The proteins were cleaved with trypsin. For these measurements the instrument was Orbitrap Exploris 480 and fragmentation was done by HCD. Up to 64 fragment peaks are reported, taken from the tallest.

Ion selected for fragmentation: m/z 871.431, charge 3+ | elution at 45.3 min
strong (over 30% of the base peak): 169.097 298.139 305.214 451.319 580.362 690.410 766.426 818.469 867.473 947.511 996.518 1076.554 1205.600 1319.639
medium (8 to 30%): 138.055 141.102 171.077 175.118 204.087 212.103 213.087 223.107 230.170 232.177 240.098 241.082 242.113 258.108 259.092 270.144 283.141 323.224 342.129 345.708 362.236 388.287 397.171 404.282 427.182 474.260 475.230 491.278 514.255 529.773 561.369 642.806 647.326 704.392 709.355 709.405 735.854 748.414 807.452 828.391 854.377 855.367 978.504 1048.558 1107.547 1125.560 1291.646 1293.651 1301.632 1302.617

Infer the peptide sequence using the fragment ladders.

Since the precursor at m/z 871.431 has charge 3+, its neutral mass is 2611.271 Da.

From the C-terminus, the y series, with water plus one proton (19.018) as its origin:
y1 451.319: +432.301 = K(+304.21)
y2 580.362: +129.043 = E
y3 709.405: +129.043 = E
y4 766.426: +57.021 = G
y5 867.473: +101.047 = T
y6 996.518: +129.045 = E
y7 1125.560: +129.042 = E
y9 1293.651: +168.091 = a gap that could be A + P
From: last y ion; to: whole peptide (MH+); difference: 1318.63 = a gap, not read here

b series (read from the N-terminus; start 1.007, a proton):
b2 258.108: +257.101 = a gap that could be A + W, or C(+57.02) + P, or E + Q
b3 690.410: +432.302 = K(+304.21)
b4 818.469: +128.059 = Q
b5 947.511: +129.042 = E
b6 1076.554: +129.043 = E
b7 1205.600: +129.046 = E
b8 1319.639: +114.039 = N

Result: <257.101>K[+304.2071]QEEEN<168.091>EETGEEK[+304.2071], incomplete where a mass is shown.

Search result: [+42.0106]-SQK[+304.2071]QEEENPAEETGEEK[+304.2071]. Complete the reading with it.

- [+42.0106]-SQ: calculated 257.101, observed 257.101
- PA: calculated 168.090, observed 168.091
Peptide mass: 2611.275 Da (calculated).

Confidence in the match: very strong
Peak labels: 141.102 = internal PA-CO, 169.097 = internal PA, 212.103 = internal NP, 240.098 = b2-H2O, 241.082 = b2-NH3, 258.108 = b2, 259.092 = internal EE, 283.141 = internal NPA, 298.139 = internal PAE, 305.214 = intact tag, 345.708 = b3++, 427.182 = internal PAEE, 451.319 = y1, 474.260 = b5++, 529.773 = b6-H2O++, 561.369 = internal QK[+304.2071], 580.362 = y2, 647.326 = y9++, 690.410 = b3, 709.405 = y3, 735.854 = b10-NH3++, 748.414 = y4-H2O, 766.426 = y4, 818.469 = b4, 867.473 = y5, 947.511 = b5, 978.504 = y6-H2O, 996.518 = y6, 1048.558 = a6, 1076.554 = b6, 1107.547 = y7-H2O, 1125.560 = y7, 1205.600 = b7, 1291.646 = a8, 1293.651 = y9, 1301.632 = b8-H2O, 1302.617 = b8-NH3, 1319.639 = b8